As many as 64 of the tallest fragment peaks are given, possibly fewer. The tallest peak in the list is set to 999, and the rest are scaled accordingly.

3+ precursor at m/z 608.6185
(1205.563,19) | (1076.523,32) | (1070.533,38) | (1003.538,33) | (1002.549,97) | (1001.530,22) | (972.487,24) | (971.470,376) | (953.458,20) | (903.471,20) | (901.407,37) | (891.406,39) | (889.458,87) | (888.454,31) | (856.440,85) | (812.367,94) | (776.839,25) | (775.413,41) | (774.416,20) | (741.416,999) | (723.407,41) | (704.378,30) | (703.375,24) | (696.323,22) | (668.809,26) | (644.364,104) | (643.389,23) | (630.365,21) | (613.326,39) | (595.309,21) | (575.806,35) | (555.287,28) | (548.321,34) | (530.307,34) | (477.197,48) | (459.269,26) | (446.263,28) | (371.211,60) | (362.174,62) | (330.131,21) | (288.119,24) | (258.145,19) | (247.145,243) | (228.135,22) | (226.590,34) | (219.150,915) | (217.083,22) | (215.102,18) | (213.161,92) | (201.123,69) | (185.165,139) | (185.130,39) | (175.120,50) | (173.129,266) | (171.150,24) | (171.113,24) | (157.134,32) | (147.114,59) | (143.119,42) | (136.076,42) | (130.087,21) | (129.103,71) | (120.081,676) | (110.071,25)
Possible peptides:
1) SIASEMEGKTEEEVER [probable]
Molecular formula: C73H122N20O32S
Theoretical neutral mass: 1822.8255 Da
Bonds covered: 7 of 15
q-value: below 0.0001
Neutral mass: 1822.834 Da
Order not fixed by the main ion series: S1-I2, S4-E5, G8-K9, T10-E15
Assigned peaks:
* 173.13 = a2
* 175.12 = y1
* 201.12 = b2
* 668.81 = y11^2
* 776.84 = y13^2
* 812.37 = y14^2
* 891.41 = y7
* 1076.52 = y9
* 1205.56 = y10

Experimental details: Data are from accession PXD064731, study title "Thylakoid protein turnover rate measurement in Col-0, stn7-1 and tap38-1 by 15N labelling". The sample was sourced from Arabidopsis thaliana. Thylakoid proteins reduced (TCEP), alkylated (iodoacetamide), trypsin in-solution digest, C18 desalting; nano-LC (Ultimate 3000, PepMap C18) on Orbitrap Exploris 240 with a long acetonitrile gradient; 15N metabolic labelling for turnover. Conditions of this sample: strain: Col-0; genotype: wild type; treatment: 15N metabolic labelling. The peptides come from proteins digested with trypsin. Run on Orbitrap Exploris 240, fragmented with HCD.